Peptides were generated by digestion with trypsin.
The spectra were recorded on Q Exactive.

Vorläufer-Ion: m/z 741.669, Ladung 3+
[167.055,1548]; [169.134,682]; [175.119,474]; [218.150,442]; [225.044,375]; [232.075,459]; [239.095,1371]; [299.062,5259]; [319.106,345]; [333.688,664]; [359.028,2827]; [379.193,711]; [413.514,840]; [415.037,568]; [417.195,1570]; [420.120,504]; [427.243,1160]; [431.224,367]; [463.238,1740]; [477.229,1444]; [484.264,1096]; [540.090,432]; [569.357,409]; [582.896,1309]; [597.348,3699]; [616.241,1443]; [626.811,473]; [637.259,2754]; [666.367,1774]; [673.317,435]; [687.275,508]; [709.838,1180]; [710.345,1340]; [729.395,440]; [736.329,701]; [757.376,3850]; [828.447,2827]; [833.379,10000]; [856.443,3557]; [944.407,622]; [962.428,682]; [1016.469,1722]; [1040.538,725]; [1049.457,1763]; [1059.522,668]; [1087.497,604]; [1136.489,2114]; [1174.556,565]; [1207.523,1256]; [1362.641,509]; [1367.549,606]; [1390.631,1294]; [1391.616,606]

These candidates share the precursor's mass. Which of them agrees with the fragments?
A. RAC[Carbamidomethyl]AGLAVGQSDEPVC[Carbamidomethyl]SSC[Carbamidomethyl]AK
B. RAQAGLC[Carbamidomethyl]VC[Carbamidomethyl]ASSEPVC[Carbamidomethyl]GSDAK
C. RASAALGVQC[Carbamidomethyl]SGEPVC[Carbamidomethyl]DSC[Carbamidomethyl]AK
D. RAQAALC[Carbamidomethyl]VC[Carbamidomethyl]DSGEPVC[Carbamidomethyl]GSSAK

Candidate B.

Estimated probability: 99%
Ion assignments: 218.150 is y2, 477.229 is y5, 637.259 is y6, 736.329 is y7, 833.379 is y8, 417.195 is y8 2+, 962.428 is y9, 1049.457 is y10, 1136.489 is y11, 1207.523 is y12, 1367.549 is y13, 427.243 is b4, 484.264 is b5, 597.348 is b6, 757.376 is b7, 379.193 is b7 2+, 856.443 is b8, 1016.469 is b9, 1087.497 is b10, 1174.556 is b11, 1390.631 is b13, 944.407 is y9-H2O, 828.447 is a8, 1059.522 is a10, 232.075 is C[Carbamidomethyl]A internal, 319.106 is C[Carbamidomethyl]AS internal, 420.120 is C[Carbamidomethyl]GSD internal, 616.241 is PVC[Carbamidomethyl]GSD internal